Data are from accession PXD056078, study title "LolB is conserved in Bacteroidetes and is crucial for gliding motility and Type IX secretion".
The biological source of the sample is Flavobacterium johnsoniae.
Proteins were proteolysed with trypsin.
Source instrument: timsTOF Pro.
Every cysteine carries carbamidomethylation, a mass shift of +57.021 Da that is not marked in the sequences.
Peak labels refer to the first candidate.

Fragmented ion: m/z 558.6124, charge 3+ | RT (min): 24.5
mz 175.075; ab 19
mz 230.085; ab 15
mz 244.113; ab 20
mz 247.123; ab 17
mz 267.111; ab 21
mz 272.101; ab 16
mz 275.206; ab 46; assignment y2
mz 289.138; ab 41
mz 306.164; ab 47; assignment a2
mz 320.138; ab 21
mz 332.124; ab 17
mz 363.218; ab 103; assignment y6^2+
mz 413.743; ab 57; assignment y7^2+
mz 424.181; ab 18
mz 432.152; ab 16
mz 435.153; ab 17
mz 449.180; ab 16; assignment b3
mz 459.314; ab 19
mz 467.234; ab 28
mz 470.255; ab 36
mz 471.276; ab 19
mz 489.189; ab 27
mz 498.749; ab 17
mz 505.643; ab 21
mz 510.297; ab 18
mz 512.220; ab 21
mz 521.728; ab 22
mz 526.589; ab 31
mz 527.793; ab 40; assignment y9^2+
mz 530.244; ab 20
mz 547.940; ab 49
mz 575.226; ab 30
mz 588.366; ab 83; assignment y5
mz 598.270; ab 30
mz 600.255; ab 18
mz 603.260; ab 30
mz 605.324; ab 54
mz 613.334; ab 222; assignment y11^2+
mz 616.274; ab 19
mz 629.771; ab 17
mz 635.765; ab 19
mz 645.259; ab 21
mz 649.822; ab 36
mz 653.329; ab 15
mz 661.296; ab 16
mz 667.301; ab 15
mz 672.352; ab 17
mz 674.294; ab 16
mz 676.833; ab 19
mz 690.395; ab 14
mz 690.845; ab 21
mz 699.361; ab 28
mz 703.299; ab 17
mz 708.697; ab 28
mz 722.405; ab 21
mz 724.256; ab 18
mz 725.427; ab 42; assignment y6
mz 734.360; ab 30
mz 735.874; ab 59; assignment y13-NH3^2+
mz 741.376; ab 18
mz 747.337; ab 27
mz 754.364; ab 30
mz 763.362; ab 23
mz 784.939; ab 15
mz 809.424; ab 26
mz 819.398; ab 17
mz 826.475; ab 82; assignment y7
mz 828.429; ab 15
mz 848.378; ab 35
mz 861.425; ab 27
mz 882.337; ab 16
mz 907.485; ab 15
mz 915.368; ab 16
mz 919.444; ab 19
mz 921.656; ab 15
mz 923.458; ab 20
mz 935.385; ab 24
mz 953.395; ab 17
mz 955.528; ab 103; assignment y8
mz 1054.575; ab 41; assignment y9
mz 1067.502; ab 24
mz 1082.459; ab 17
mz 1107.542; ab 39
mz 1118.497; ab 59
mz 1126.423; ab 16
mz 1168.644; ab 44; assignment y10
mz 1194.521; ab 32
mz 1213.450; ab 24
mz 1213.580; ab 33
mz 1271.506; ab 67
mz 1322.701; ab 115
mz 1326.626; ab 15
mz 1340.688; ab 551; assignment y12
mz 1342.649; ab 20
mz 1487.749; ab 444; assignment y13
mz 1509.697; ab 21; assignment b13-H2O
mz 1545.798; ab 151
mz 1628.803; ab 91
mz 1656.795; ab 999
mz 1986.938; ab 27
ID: WFDGNVETHEALKK - almost certain
Mods: none; Formula: C76H112N20O23; Error: -3.3 ppm; Share of listed intensity explained: 38%